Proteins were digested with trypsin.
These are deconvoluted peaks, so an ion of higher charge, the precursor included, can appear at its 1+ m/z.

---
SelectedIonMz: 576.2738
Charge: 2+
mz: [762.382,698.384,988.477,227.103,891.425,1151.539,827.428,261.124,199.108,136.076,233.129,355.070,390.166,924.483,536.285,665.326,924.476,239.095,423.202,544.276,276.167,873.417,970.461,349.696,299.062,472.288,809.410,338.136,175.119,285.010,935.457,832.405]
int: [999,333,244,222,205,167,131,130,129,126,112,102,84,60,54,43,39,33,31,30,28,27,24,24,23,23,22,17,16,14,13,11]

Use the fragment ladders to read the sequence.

The precursor ion at m/z 576.2738 carries charge 2+, so its neutral mass is 1150.533 Da.

y ions: C-terminus first, starting mass water plus a proton (19.018):
y1 175.119: +156.101 = R
y2 276.167: +101.048 = T
y3 423.202: +147.035 = M(+15.99)
y4 536.285: +113.083 = L/I
y5 665.326: +129.041 = E
y6 762.382: +97.056 = P
y7 891.425: +129.043 = E
y8 988.477: +97.052 = P
Step from the last y ion to MH+: 163.06 = Y

b series from the N-terminal end, starting value H+ (1.007):
b2 261.124: +260.117 = possibly L/I + M(+15.99), or P + Y (order not shown)
b3 390.166: +129.042 = E

It matches YPEPELM(ox)TR, which is 1150.533 Da by calculation. The masses do not tell L from I, so that choice is not read from the ladders.

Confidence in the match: very strong
Matched peaks: y1 (175.12), y2 (276.17), y3 (423.20), y4 (536.29), y5 (665.33), y6 (762.38), y7 (891.43), y8 (988.48), b2 (261.12), b3 (390.17), y4-CH4SO (472.29), y6-CH4SO (698.38), y7-CH4SO (827.43), y7-H2O (873.42), y8-CH4SO (924.48), y8-H2O (970.46), a2 (233.13), prec-CH4SO^2 (544.28), prec (1151.54), internal PE-CO (199.11), internal PE (227.10), Y immonium (136.08)